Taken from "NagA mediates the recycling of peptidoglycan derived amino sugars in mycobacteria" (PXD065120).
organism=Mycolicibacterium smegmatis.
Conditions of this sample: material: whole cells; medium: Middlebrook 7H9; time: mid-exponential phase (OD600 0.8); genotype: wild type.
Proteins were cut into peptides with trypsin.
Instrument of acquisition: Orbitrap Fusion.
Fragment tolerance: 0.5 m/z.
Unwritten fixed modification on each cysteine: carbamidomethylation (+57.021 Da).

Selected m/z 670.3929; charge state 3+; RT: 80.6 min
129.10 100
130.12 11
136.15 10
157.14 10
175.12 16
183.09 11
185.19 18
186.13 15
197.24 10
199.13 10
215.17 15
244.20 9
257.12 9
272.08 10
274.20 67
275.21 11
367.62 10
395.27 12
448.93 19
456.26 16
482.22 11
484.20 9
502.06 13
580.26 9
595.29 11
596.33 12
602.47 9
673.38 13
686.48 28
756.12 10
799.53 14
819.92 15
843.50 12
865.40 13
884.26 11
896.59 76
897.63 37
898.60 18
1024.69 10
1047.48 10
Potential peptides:
- ELKELLDSGKPLALIDVR | 99%
Modified residues: none
Elemental formula: C90H157N23O28
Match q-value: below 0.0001
Neutral mass: 2008.157 Da
Assignments:
129.10 100 ?
130.12 11 ?
136.15 10 ?
157.14 10 y1-H2O
175.12 16 y1
183.09 11 ?
185.19 18 ?
186.13 15 ?
197.24 10 ?
199.13 10 ?
215.17 15 a2
244.20 9 ?
257.12 9 ?
272.08 10 ?
274.20 67 y2
275.21 11 ?
367.62 10 ?
395.27 12 ?
448.93 19 y8^2
456.26 16 ?
482.22 11 b4-H2O
484.20 9 y4-H2O or b9-H2O^2
502.06 13 ?
580.26 9 ?
595.29 11 b5-H2O
596.33 12 b5-NH3
602.47 9 ?
673.38 13 ?
686.48 28 y6
756.12 10 ?
799.53 14 y7
819.92 15 y15^2
843.50 12 ?
865.40 13 ?
884.26 11 y16^2
896.59 76 y8
897.63 37 y8 13C
898.60 18 ?
1024.69 10 y9
1047.48 10 ?